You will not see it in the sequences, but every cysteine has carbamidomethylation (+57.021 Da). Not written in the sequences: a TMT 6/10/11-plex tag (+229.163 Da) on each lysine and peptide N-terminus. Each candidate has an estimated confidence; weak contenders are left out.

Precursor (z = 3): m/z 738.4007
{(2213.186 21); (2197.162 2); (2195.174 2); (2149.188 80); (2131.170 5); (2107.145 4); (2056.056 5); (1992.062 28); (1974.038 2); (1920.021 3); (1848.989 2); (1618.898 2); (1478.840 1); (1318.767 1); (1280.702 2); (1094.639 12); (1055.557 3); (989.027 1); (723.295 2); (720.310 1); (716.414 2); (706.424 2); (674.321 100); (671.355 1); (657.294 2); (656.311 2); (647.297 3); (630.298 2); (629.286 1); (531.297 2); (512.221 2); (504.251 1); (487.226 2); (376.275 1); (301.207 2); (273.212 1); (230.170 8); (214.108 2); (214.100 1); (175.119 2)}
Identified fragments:
376.275: y1
1094.639: y5
1280.702: y7
1478.840: y9
301.207: b1
531.297: b3
1618.898: y11-64
1848.989: y13-64
671.355: b5-64
1055.557: b9-64
273.212: a1
2213.186: precursor
230.170: whole tag
Proposed sequence: ATEGM(+15.99)VVADKNCSK, 90%
Theoretical neutral mass: 2212.1800 Da; Error: +0.1 ppm; Share of listed intensity explained: 19%; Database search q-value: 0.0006; From protein: Proteasome subunit beta type-7 (PSMB7, Q99436); Order taken from the database: T2-E3, G4-M5, A8-D9, K10-S13

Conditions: The material is from Homo sapiens. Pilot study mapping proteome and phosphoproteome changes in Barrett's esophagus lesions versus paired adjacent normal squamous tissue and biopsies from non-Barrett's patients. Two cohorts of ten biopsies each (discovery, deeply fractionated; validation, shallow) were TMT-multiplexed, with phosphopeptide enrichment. Peptides were generated by digestion with trypsin. Spectra from Q Exactive HF-X. Peaks come from MaxQuant's processed lists, in which most multiply charged fragments are given as 1+.